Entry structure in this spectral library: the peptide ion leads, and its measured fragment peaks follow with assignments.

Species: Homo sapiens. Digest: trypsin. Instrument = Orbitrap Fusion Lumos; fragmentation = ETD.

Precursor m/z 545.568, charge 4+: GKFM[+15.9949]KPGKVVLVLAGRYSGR
121.6776	6	?
122.4415	6	?
122.5991	5	?
124.0091	6	?
126.9882	6	?
127.3916	6	?
127.4021	6	?
127.8549	5	?
129.4539	6	?
134.2884	7	?
135.7524	6	?
147.1265	9	?
154.5420	8	?
159.1000	16	z1
168.5461	8	?
178.2986	50	?
178.3035	73	?
183.5098	8	?
267.2303	8	?
284.6007	8	?
296.9547	9	?
299.7623	9	?
303.1537	29	z3
350.2176	12	c3
403.4896	9	?
466.2162	16	z4
471.5519	9	?
497.2542	100	c4
503.7985	12	c9^2
553.3301	14	c10^2
622.3181	14	z5
645.5583	10	?
701.4246	16	z13^2
701.9281	19	z13^2 M+1
702.7406	15	z19^3
729.9358	14	z14^2
752.4672	12	?
756.3536	11	?
779.4210	12	c7
780.4795	11	?
842.5106	63	z16^2
858.0273	19	c16^2
916.5291	30	?
919.0515	11	?
939.5604	22	c17^2
940.0607	36	c17^2 M+1
990.0631	16	?
1006.5824	16	c9
1011.5848	19	c19^2
1054.1121	18	?
1061.1082	15	?
1198.3112	10	?
1232.6204	10	?
1526.6158	12	?
1570.0304	10	?
1645.1486	11	?
1685.0206	17	z16+H
1880.1158	11	?
P(correct): 99%

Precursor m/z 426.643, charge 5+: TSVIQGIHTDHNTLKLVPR
159.0999	41	z1
178.2996	100	?
178.3045	28	?
206.1138	13	c2
305.1817	29	c3
306.7128	11	?
353.5811	10	?
355.2457	19	z6^2
360.7569	10	?
392.8916	22	z10^3
405.7692	45	z7^2
415.6288	12	?
418.2663	27	c4
462.7907	29	z8^2
468.3059	14	z4
472.2607	17	z12^3
472.5941	19	z12^3 M+1
477.5990	11	?
477.7714	14	c9^2
486.5306	11	?
510.2900	16	?
510.6244	23	?
512.9398	12	?
535.2861	40	c10^2
546.0934	10	?
546.3240	22	c5
560.0714	10	?
563.7677	10	?
571.6484	23	z15^3
572.3173	21	?
588.8336	22	z10^2
589.3365	28	z10^2 M+1
596.4003	13	z5
603.3442	15	c6
603.8148	38	c11^2
609.3433	24	z16^3
609.6769	38	z16^3 M+1
639.3594	14	z11^2
639.8621	15	z11^2 M+1
647.8675	11	?
656.2643	10	?
658.3718	31	?
660.8369	32	c12^2
671.7128	27	?
691.0532	15	?
716.4299	29	c7
745.9668	10	?
778.7372	11	?
793.9451	15	?
811.5411	13	z7+H
814.8654	11	?
853.4885	17	c8
914.5197	14	?
924.5746	15	z8
954.5344	20	c9
987.0546	16	?
1008.0680	19	?
1036.5790	11	?
1111.1658	11	?
1206.6187	12	c11
1236.3440	11	?
1418.7588	11	?
1453.6078	13	?
1566.8644	10	?
P(correct): 99%